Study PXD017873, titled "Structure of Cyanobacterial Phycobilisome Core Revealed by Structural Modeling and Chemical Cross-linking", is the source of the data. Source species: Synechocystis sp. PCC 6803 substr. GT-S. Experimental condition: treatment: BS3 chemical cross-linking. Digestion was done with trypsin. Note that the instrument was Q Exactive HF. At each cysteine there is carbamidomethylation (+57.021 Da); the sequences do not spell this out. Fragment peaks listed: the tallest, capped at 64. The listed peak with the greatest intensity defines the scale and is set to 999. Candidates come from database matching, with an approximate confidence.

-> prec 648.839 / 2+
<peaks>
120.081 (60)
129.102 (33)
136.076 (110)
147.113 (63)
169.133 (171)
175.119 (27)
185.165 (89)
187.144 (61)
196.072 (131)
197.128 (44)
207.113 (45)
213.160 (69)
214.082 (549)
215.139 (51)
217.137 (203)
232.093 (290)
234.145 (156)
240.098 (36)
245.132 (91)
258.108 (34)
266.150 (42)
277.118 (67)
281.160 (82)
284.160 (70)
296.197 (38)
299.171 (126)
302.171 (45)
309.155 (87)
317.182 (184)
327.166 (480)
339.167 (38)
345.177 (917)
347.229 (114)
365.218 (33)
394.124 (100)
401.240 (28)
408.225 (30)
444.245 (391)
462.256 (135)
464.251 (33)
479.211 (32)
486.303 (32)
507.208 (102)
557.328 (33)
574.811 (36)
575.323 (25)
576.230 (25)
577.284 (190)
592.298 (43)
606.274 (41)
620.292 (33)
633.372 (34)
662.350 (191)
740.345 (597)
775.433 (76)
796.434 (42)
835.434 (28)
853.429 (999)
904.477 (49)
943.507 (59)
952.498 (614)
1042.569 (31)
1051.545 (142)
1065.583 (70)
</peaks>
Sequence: (+43.01)-STLVIYDDLSK - probable
Modified residues: carbamylation on the N-terminus
Molecular formula: C57H93N13O21
Source protein: ATP synthase subunit alpha (atpA, P27179)
Observed mass: 1295.663 Da
Order not shown by the fragments: S1-T2
Labelled peaks:
129.102 → y1-H2O
136.076 → imm Y
147.113 → y1
185.165 → int LV-CO
187.144 → int TL-CO
197.128 → int TL-H2O
213.160 → int LV
214.082 → b2-H2O
215.139 → int TL
232.093 → b2
234.145 → y2
317.182 → a3
327.166 → b3-H2O
345.177 → b3
347.229 → y3
394.124 → int YDD
444.245 → b4
462.256 → y4
507.208 → int IYDD
557.328 → b5
574.811 → y10-H2O++
577.284 → y5
740.345 → y6
853.429 → y7
952.498 → y8
1065.583 → y9